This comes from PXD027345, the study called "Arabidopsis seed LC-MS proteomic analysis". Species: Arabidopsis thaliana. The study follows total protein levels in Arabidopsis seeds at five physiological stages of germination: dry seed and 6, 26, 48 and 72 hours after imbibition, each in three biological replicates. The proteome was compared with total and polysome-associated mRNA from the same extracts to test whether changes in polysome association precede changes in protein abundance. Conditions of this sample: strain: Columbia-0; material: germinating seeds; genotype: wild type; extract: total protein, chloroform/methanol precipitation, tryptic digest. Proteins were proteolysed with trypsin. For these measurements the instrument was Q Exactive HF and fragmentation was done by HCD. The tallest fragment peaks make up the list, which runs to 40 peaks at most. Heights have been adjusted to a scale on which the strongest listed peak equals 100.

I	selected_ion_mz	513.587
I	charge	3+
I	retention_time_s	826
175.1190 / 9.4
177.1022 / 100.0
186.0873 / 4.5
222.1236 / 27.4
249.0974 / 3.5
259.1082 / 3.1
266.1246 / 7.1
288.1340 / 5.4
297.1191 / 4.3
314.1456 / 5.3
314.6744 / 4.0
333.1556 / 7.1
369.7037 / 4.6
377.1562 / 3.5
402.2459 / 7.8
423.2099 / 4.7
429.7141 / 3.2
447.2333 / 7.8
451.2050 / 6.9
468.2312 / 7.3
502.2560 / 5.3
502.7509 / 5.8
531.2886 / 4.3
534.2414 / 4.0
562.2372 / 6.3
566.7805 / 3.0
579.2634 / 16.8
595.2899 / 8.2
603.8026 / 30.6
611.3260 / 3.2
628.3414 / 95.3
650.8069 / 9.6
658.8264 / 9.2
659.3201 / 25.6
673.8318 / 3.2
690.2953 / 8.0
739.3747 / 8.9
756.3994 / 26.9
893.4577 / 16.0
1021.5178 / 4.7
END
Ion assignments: 175.1190: y1; 177.1022: a1; 186.0873: internal QG; 266.1246: internal QH; 314.1456: internal QGQ; 314.6744: y5 2+; 333.1556: b2; 402.2459: y3; 447.2333: y7 2+; 451.2050: internal GQQH; 502.2560: y8-H2O 2+; 502.7509: y8-NH3 2+; 531.2886: y4; 566.7805: y9-NH3 2+; 595.2899: y10-NH3 2+; 603.8026: y10 2+; 628.3414: y5; 658.8264: y11-H2O 2+; 659.3201: y11-NH3 2+; 739.3747: y6-NH3; 756.3994: y6; 893.4577: y7; 1021.5178: y8
Peptide: [Carbamidomethyl]-FQGQQHQPEQVR
Conf.: 0.70
Close rivals: none close
Measured neutral mass: 1537.739 Da